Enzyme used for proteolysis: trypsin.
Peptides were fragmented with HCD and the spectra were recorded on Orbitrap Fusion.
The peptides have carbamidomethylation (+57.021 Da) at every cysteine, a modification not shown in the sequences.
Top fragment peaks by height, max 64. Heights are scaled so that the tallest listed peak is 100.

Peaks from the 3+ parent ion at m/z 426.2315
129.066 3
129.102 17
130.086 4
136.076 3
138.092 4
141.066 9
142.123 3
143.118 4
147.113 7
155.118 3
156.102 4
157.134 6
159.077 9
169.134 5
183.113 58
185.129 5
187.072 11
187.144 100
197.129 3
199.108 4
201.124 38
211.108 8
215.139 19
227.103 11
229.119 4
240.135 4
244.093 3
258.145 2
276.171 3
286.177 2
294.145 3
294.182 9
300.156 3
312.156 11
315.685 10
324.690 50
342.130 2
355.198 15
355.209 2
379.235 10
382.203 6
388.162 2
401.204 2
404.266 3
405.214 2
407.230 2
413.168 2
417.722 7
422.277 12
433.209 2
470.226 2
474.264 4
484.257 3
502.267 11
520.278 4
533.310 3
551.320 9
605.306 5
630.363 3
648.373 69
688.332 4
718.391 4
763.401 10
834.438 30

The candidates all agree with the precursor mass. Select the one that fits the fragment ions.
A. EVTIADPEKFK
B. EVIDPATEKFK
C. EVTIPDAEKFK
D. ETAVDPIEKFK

Answer: A
Matching b and y ions: 12 for A, 5 for B, 8 for C and 5 for D.

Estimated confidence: confident
Assignments: 129.10 = y1-H2O; 130.09 = y1-NH3; 147.11 = y1; 157.13 = int(IA-CO); 159.08 = int(AD-CO); 185.13 = int(IA); 187.07 = int(AD); 187.14 = int(TI-CO); 197.13 = int(TI-H2O); 199.11 = int(PE-CO); 201.12 = a2; 211.11 = b2-H2O; 215.14 = int(TI); 227.10 = int(PE); 229.12 = b2; 240.14 = int(EK-H2O); 258.15 = int(EK); 276.17 = y2-H2O; 286.18 = int(TIA); 294.18 = y2; 300.16 = int(IAD); 312.16 = b3-H2O; 315.69 = y5-H2O^2+; 324.69 = y5^2+; 342.13 = int(DPE); 355.20 = int(PEK); 382.20 = y6^2+; 401.20 = int(TIAD); 404.27 = y3-H2O; 405.21 = int(EKF); 413.17 = int(ADPE); 417.72 = y7^2+; 422.28 = y3; 470.23 = int(DPEK); 474.26 = y8^2+; 502.27 = int(PEKF); 533.31 = y4-H2O; 551.32 = y4; 630.36 = y5-H2O; 648.37 = y5; 763.40 = y6; 834.44 = y7